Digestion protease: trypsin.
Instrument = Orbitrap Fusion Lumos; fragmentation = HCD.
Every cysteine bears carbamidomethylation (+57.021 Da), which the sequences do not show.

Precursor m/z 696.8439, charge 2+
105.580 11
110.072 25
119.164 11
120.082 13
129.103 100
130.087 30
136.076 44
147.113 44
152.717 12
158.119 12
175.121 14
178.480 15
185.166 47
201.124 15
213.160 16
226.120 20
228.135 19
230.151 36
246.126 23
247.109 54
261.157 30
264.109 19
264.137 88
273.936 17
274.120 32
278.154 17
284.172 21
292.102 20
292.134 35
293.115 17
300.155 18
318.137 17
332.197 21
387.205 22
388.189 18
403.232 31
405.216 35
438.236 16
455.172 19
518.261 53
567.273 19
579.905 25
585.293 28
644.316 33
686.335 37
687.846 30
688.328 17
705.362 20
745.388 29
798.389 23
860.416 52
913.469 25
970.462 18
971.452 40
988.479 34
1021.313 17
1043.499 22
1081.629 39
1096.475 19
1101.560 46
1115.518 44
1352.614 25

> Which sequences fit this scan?
QYIQDNIDAANK
Match probability: 90%

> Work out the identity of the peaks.
y1-H2O at 129.103 | a2 at 264.137 | y5 at 518.261 | y8 at 860.416 | y10 at 1101.560 | b10-NH3 at 1115.518 | imm. Y at 136.076 | y1 at 147.113 | y9-NH3 at 971.452 | b3 at 405.216 | b2 at 292.134 | y9 at 988.479 | b2-H2O at 274.120 | y4 at 403.232 | p-H2O++ at 687.846 | y1-NH3 at 130.087 | y2 at 261.157 | y7 at 745.388 | b3-H2O at 387.205 | y3 at 332.197 | NI internal at 228.135 | y9-H2O at 970.462 | b3-NH3 at 388.189 | IDA internal at 300.155 | p-NH3++ at 688.328